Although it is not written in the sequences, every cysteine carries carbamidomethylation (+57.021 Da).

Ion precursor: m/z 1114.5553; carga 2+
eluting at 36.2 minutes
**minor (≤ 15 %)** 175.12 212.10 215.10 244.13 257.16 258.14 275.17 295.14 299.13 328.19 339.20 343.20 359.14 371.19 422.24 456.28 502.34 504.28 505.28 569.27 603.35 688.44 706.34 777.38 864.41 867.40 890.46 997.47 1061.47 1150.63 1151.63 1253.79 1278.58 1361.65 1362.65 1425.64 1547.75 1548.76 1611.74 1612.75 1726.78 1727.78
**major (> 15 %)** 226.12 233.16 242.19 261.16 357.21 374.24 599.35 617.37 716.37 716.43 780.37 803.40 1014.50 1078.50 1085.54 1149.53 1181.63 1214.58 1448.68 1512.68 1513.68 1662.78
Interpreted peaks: 275.17 is y2 +QK; 422.24 is y3 +F; 569.27 is y4 +M[Oxidation]; 780.37 is y6 +PN; 867.40 is y7 +S; 1078.50 is y9 +PN; 1149.53 is y10 +A; 1278.58 is y11 +E; 1425.64 is y12 +F; 1512.68 is y13 +S; 1611.74 is y14 +V; 1726.78 is y15 +D; 261.16 is b2 +IF; 374.24 is b3 +L; 502.34 is b4 +K; 617.37 is b5 +D; 716.43 is b6 +V; 257.16 is y2-H2O; 258.14 is y2-NH3; 505.28 is y4-CH4SO; 716.37 is y6-CH4SO; 803.40 is y7-CH4SO; 1014.50 is y9-CH4SO; 1061.47 is y9-NH3; 1085.54 is y10-CH4SO; 1214.58 is y11-CH4SO; 1361.65 is y12-CH4SO; 1448.68 is y13-CH4SO; 1547.75 is y14-CH4SO; 1662.78 is y15-CH4SO; 599.35 is b5-H2O; 233.16 is a2; 688.44 is a6; 212.10 is int. PN; 215.10 is int. DV; 242.19 is int. LK; 244.13 is int. KD; 299.13 is int. PNS; 343.20 is int. KDV; 357.21 is int. LKD; 359.14 is int. PNM[Oxidation]; 456.28 is int. LKDV; 504.28 is int. FLKD; 1362.65 is y12-CH4SO iso1; 1513.68 is y13 iso1; 1548.76 is y14-CH4SO iso1; 1612.75 is y14 iso1; 1727.78 is y15 iso1
Best match: IFLKDVSFEAPNSPNM[Oxidation]FQK
Match confidence: 0.99
PTMs: oxidation on M16
Molecular formula: C102H154N24O30S
Calculated monoisotopic mass: 2227.0983 Da
Precursor error: -1.0 ppm
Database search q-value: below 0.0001
Neutral mass: 2227.096 Da

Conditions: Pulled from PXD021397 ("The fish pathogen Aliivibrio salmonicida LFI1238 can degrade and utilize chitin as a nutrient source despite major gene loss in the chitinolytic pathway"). Taxonomy: Aliivibrio salmonicida LFI1238. Experimental condition: strain: LFI1238; medium: minimal medium with 1% beta-chitin as sole carbon source; time: mid-exponential phase. The protein sample was treated with trypsin for digestion. Which instrument and fragmentation? Q Exactive and HCD.